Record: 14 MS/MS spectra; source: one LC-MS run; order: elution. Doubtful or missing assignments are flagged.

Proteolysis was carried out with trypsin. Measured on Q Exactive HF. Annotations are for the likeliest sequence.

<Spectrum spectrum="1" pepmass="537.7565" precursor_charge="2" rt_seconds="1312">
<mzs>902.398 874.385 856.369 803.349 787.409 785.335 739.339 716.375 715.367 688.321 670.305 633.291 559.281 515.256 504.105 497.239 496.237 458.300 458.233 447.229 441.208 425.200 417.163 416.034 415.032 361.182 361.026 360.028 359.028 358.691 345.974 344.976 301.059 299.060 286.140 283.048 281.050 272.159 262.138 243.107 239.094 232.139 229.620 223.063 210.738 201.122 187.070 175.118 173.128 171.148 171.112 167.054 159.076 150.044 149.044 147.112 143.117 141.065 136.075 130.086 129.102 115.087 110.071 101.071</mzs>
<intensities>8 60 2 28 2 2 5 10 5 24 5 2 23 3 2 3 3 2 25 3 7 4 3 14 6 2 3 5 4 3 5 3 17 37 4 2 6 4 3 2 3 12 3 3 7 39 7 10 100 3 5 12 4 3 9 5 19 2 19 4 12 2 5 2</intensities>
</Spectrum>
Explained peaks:
y1 +R	175.12
y4 +ADP	458.23
y7 +ESL	787.41
b2 +AS	159.08
b4 +EE	417.16
b7 +SLA	688.32
b8 +D	803.35
y4-NH3	441.21
b2-H2O	141.07
b7-H2O	670.31
b8-H2O	785.34
Peptide call: ASEESLADPR, toss-up, 50%; or another sequence or form, toss-up, 50%
Neutral mass: 1073.498 Da

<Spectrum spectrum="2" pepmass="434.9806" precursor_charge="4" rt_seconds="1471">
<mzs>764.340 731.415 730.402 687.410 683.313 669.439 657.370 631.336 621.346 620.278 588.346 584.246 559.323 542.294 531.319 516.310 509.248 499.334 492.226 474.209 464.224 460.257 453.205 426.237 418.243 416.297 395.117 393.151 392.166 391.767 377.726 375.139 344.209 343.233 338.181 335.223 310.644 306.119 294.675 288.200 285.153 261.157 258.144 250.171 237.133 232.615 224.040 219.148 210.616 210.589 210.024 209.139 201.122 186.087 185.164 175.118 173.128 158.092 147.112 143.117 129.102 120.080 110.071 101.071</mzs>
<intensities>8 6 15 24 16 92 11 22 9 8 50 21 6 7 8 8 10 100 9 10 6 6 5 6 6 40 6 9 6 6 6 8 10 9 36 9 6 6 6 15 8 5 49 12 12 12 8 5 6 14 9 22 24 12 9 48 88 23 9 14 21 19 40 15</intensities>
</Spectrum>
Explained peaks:
y1 +K	147.11
y3 +LR	416.30
y4 +D	531.32
y5 +G	588.35
y5²⁺	294.68
y6 +V	687.41
y6²⁺	344.21
b2 +QG	186.09
b5 +HSV	509.25
y1-H2O	129.10
y10-NH3²⁺	542.29
b3-NH3	306.12
b4-H2O	392.17
b4-NH3	393.15
b5-NH3	492.23
b6-NH3	620.28
b6-NH3²⁺	310.64
a1	101.07
a2	158.09
imm(H)	110.07
Peptide call: QGHSVQQDGLVGDLRK, very likely, 90%
Precursor mass error: -1.9 ppm; Neutral mass: 1735.893 Da

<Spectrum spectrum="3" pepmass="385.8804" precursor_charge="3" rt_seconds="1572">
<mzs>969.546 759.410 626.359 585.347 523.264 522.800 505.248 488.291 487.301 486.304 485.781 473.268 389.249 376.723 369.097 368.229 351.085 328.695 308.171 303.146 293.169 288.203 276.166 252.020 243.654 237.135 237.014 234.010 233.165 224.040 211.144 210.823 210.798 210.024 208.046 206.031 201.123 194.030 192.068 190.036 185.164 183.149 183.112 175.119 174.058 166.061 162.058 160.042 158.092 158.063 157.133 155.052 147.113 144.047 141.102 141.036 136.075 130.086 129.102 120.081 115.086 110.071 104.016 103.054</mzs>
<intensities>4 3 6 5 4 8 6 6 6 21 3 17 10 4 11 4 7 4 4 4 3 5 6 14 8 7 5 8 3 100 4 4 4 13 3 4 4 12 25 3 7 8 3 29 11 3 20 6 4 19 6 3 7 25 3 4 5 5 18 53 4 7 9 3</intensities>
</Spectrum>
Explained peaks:
y1 +R	175.12
y2 +T	276.17
y3 +L	389.25
y4 +P	486.30
y4²⁺	243.65
b2 +VH	237.14
b3 +A	308.17
b6 +AGS	523.26
y1-NH3	158.09
y7-H2O	759.41
b6-H2O	505.25
imm(H)	110.07
imm(F)	120.08
Peptide call: VHAAGSFPLTR, near certain, 98%
Precursor mass error: -0.2 ppm; Neutral mass: 1154.619 Da

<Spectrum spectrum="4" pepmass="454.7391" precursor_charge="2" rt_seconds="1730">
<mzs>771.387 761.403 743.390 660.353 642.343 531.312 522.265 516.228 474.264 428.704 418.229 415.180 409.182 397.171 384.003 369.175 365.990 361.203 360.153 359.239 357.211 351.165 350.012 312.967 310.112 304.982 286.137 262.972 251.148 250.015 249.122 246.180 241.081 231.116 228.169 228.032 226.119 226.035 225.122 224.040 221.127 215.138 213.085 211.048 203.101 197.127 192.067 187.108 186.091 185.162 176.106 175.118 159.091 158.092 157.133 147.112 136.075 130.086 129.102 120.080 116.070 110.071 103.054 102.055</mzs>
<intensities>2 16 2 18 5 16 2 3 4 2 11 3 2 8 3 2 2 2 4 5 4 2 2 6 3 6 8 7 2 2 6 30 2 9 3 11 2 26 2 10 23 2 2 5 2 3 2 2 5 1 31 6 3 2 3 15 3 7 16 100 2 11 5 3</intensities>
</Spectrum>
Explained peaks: none made
Peptide call: unknown
Neutral mass: 907.464 Da

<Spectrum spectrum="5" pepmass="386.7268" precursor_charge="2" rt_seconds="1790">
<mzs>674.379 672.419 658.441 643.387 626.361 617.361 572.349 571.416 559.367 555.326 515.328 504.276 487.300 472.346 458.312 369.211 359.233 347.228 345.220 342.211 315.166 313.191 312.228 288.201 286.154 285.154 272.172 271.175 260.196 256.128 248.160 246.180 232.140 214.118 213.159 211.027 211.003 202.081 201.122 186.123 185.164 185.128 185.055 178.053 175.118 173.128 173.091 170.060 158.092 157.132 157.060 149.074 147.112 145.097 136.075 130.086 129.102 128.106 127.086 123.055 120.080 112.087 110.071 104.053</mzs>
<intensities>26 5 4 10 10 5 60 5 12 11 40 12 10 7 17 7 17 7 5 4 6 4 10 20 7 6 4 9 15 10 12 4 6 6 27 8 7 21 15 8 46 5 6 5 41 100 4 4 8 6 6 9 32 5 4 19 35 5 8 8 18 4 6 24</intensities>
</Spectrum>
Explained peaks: none made
Peptide call: unidentified
Neutral mass: 771.439 Da

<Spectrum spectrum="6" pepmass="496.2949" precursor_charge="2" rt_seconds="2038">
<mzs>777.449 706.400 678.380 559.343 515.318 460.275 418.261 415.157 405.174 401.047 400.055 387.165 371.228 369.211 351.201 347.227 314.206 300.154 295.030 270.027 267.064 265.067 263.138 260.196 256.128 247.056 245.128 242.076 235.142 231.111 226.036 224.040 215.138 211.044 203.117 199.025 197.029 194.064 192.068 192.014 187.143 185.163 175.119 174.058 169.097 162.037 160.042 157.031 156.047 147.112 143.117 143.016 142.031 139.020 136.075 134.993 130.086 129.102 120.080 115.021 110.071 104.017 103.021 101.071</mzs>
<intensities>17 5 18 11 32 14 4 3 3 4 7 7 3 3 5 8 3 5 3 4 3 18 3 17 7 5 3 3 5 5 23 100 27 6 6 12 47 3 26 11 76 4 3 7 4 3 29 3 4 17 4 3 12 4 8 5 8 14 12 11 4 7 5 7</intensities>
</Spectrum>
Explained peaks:
y1 +K	147.11
y2 +L	260.20
y3 +S	347.23
y4 +A	418.26
y5 +P	515.32
y6 +Y	678.38
y7 +V	777.45
b2 +TL	215.14
b3 +V	314.21
y1-H2O	129.10
y1-NH3	130.09
a2	187.14
internal-PAS	256.13
internal-PASL	369.21
imm(Y)	136.08
Peptide call: TLVYPASLK, near certain, 99%
Precursor mass error: +0.3 ppm; Neutral mass: 990.575 Da

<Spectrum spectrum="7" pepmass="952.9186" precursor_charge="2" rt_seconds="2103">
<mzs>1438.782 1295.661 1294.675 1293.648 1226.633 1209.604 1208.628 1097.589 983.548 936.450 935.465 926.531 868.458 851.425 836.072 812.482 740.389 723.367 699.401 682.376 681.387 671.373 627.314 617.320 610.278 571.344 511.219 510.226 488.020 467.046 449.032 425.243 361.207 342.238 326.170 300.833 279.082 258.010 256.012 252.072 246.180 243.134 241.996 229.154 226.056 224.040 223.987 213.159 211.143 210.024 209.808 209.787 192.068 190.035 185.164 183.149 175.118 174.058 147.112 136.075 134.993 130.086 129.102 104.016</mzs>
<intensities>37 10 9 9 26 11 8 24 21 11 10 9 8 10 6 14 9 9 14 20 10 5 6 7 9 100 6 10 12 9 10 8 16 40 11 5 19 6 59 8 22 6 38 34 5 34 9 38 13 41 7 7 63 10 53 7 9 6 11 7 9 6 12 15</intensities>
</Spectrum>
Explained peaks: none made
Peptide call: unknown
Neutral mass: 1903.823 Da

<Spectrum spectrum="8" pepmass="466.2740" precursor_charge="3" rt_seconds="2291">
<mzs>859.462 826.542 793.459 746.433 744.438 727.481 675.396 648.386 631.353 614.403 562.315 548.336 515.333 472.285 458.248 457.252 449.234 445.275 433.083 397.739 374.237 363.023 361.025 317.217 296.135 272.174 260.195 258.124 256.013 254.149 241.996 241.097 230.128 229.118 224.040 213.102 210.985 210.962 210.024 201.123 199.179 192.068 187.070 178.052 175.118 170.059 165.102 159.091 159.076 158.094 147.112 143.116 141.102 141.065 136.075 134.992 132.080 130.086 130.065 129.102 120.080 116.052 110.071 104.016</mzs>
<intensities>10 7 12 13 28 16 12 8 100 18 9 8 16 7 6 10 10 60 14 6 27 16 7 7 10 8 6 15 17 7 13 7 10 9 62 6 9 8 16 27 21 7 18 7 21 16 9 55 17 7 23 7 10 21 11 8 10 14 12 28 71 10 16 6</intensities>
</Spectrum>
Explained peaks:
y1 +R	175.12
y5	515.33
y6 +V	614.40
y7 +I	727.48
y8 +V	826.54
y1-NH3	158.09
b2-H2O	258.12
imm(H)	110.07
imm(F)	120.08
Peptide call: FQTGHVIVGLGLR, likely, 75%; or another sequence or form, long shot, 25%
Neutral mass: 1395.800 Da
Probably mixed in: ADIWAGGLK (2+), giving y1 147.11, b2 187.07, y2 260.20, y3 317.22, y4 374.24, y5 445.28, y6 631.35, y7 744.44, y8 859.46

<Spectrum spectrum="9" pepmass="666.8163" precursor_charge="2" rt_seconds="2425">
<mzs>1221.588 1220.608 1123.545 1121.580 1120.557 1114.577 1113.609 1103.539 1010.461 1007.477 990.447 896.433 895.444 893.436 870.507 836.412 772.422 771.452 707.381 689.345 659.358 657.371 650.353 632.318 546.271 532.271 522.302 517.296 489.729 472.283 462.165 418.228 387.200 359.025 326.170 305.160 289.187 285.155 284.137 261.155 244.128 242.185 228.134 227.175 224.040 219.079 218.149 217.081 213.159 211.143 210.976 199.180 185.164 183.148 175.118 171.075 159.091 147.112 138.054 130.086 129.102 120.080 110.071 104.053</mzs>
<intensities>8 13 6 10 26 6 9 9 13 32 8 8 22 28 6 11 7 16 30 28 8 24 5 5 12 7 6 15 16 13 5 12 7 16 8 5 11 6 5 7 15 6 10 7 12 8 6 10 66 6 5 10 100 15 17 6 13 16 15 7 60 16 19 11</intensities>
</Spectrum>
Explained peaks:
y1 +K	147.11
y2 +N	261.16
y5 +PWI	657.37
b2 +TD	217.08
b4 +MN	462.17
y1-H2O	129.10
y1-NH3	130.09
y2-NH3	244.13
imm(M)	104.05
imm(W)	159.09
Peptide call: TDMNVDPWINK, very likely, 90%
Precursor mass error: +0.0 ppm; Neutral mass: 1331.618 Da
Probably mixed in: VILNGFGDVEAAK (2+), giving b2 213.16, y2 218.15, y3 289.19, y4 418.23, y5 517.30, y7 689.35, y8 836.41, y9 893.44, y10 1007.48, y11 1120.56

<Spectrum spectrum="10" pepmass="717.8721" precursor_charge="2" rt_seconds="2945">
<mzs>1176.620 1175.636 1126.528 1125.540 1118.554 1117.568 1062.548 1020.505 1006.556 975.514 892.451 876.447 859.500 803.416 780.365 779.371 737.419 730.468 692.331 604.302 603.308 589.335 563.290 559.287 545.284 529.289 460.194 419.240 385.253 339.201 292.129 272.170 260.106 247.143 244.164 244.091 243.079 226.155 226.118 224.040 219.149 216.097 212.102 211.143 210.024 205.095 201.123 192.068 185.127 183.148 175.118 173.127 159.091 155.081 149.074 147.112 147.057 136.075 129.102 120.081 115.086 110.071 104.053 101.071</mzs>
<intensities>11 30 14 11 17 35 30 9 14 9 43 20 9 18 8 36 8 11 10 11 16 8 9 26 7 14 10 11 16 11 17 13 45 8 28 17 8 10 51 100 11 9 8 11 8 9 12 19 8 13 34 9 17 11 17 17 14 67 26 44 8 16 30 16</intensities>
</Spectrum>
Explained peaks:
y1 +R	175.12
y3 +ML	419.24
y6 +TGD	692.33
y7 +S	779.37
y8 +I	892.45
y9 +Q	1020.51
y10 +P	1117.57
y10²⁺	559.29
b2 +FG	205.10
internal-IPQ	339.20
imm(Q)	101.07
imm(M)	104.05
imm(F)	120.08
Peptide call: FGIPQISTGDMLR, very likely, 90%
Precursor mass error: -2.8 ppm; Neutral mass: 1433.730 Da

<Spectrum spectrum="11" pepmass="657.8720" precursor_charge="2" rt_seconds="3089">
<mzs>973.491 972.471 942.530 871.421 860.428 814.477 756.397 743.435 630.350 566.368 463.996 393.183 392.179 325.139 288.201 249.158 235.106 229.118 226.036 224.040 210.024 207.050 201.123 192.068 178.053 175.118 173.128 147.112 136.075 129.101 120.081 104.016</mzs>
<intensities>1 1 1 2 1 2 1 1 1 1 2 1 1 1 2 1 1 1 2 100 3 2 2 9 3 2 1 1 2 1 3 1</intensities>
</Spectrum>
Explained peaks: none made
Peptide call: unknown
Neutral mass: 1313.729 Da

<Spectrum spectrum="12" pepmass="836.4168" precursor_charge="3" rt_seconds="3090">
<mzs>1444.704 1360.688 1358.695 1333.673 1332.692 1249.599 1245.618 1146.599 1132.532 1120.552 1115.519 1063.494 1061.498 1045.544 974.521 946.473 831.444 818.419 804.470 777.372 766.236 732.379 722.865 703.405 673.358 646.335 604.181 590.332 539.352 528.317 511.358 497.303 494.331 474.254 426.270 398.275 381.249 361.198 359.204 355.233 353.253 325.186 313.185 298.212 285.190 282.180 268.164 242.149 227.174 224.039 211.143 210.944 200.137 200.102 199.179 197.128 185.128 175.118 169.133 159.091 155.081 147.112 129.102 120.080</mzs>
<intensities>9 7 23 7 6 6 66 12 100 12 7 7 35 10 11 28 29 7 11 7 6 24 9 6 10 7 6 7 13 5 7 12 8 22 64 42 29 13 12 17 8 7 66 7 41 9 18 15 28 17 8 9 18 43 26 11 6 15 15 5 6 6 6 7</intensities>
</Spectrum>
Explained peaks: none made
Peptide call: no peptide assigned
Neutral mass: 2506.229 Da

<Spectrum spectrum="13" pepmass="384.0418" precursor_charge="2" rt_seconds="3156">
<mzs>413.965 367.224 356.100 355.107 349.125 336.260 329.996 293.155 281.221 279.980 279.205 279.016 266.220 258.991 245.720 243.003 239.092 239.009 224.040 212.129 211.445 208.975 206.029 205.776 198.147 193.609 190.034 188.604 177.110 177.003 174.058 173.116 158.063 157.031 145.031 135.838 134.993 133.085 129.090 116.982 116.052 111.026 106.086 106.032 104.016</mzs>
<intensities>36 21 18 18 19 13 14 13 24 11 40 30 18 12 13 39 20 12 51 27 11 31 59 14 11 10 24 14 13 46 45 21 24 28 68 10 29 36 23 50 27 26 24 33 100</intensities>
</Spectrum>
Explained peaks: none made
Peptide call: none found
Neutral mass: 766.069 Da

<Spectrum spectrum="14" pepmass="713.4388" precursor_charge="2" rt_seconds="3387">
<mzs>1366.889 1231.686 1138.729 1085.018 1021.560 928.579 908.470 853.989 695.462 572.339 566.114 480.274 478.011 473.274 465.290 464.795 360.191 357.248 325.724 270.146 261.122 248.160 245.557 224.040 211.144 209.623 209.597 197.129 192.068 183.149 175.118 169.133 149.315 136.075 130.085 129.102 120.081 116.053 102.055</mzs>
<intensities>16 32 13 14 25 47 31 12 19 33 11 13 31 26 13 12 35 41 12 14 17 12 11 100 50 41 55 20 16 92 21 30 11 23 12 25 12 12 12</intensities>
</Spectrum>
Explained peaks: none made
Peptide call: no reliable match
Neutral mass: 1424.863 Da